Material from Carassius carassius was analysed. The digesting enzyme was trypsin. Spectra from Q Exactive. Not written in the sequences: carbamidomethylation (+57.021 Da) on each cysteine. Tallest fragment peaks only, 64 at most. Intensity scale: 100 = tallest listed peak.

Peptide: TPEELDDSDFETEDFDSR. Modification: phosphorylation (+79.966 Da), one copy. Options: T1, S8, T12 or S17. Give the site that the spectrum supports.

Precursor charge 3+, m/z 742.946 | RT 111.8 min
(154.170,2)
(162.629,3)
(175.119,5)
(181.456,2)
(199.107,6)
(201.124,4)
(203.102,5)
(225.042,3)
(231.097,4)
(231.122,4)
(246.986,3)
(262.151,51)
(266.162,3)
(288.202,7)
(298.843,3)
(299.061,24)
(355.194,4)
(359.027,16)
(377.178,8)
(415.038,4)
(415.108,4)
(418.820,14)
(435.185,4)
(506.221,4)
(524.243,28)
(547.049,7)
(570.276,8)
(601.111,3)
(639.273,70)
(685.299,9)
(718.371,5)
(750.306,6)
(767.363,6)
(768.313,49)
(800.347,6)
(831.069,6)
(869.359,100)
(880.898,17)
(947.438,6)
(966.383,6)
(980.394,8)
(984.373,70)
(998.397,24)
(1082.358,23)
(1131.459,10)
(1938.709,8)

y7 2+ at 435.185, y8 at 998.397 and b9 at 1082.358 can be explained by S8 but not by T12. There is a fit between b2 at 199.107, b5 at 570.276 and b6 at 685.299 and S8, and none between b2 at 199.107, b5 at 570.276 and b6 at 685.299 and T1. The site that agrees with y2 at 262.151, y5 at 639.273 and y6 at 768.313 is S8 and not S17. The site is S8: TPEELDDS(+79.97)DFETEDFDSR.

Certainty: 99%
Peak assignments: 175.119 [y1], 262.151 [y2], 377.178 [y3], 524.243 [y4], 639.273 [y5], 768.313 [y6], 869.359 [y7], 435.185 [y7 2+], 998.397 [y8], 199.107 [b2], 570.276 [b5], 685.299 [b6], 1082.358 [b9], 750.306 [y6-H2O], 980.394 [y8-H2O], 984.373 [b9-H3PO4], 1131.459 [b10-H3PO4], 203.102 [internal ET-CO], 231.097 [internal ET]